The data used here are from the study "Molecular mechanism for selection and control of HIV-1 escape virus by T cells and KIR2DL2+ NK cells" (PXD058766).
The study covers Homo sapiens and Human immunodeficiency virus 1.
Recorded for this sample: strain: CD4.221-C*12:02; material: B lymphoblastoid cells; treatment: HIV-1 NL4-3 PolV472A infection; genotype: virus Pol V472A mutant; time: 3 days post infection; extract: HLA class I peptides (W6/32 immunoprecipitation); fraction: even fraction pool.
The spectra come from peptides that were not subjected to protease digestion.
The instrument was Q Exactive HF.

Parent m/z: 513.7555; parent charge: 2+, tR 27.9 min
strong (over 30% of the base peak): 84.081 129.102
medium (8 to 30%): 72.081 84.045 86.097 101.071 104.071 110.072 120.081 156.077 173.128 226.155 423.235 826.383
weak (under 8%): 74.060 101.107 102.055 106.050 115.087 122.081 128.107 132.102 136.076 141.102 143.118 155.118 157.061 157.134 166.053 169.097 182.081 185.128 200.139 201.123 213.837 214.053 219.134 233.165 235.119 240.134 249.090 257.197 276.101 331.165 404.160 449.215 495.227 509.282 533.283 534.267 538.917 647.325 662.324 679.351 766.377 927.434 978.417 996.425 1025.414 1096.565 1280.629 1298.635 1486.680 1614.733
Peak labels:
- imm V, 72.081
- imm T, 74.060
- imm Q-NH3, 84.045
- imm Q, 101.071
- imm H, 110.072
- y1, 156.077
- a2, 173.128
- b2, 201.123
- M[Oxidation]QQ internal, 404.160
- y4, 423.235
- y5-NH3, 534.267
- y6-NH3, 662.324
- y6, 679.351
- y7, 826.383
- y8, 927.434
Interpretation: VTM[Oxidation]QQPAVH (confidence 0.99)
Precursor mass error: +0.0 ppm; Share of listed intensity explained: 30%; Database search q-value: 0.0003; From protein: Polyadenylate-binding protein 1 (PABPC1, P11940); Protein positions: 530-538; Taxon: Homo sapiens; Neutral mass: 1025.496 Da